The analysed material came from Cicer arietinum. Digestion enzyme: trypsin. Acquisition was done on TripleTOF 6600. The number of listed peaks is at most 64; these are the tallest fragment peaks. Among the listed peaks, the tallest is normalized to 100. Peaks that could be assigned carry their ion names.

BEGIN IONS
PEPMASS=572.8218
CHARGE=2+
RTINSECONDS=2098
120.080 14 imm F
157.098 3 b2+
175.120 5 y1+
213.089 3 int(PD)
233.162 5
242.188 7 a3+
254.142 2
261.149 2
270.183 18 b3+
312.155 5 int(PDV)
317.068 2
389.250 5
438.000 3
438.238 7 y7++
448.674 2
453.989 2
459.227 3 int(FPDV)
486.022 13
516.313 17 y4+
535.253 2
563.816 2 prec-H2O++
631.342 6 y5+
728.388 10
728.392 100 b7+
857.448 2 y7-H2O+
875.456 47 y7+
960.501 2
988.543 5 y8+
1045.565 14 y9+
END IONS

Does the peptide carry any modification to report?
No modification to report.

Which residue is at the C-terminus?
Arginine (R)

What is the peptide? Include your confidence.
VGIFPDVLER [99%]

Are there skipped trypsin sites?
No site was missed.

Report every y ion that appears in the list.
y1, y4, y5, y7, y8 and y9.

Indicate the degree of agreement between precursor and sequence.
Since the calculated m/z is 572.8217, the error works out to +0.2 ppm.

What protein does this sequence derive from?
Protein IN CHLOROPLAST ATPASE BIOGENESIS, chloroplastic-like (LOC101505098, A0A1S2XT74), residues 183 to 192.